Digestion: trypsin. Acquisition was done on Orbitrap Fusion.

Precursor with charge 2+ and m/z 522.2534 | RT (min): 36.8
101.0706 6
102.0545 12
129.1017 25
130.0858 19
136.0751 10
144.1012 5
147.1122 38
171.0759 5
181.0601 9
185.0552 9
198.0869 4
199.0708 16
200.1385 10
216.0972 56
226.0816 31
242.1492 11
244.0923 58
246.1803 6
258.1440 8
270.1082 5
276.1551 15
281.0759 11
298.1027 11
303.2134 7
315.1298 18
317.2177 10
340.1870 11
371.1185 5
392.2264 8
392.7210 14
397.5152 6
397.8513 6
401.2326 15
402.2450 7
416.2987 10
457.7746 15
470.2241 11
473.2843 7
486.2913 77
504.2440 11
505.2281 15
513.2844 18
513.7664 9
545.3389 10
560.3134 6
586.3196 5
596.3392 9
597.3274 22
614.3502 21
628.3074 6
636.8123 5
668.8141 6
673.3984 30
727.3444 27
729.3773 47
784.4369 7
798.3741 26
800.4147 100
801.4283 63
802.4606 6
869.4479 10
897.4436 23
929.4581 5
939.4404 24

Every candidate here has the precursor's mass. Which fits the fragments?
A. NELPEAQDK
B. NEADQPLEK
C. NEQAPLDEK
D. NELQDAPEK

B fits best. The b and y ion matches total 4 for A, 9 for B, 5 for C and 5 for D.

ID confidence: 99%
Identified fragments:
147.11: y1 +K
276.16: y2 +E
486.29: y4 +PL
614.35: y5 +Q
729.38: y6 +D
800.41: y7 +A
929.46: y8 +E
244.09: b2 +NE
315.13: b3 +A
129.10: y1-H2O
130.09: y1-NH3
258.14: y2-H2O
596.34: y5-H2O
597.33: y5-NH3
226.08: b2-H2O
298.10: b3-NH3
216.10: a2
340.19: internal PLE
101.07: immonium Q
102.05: immonium E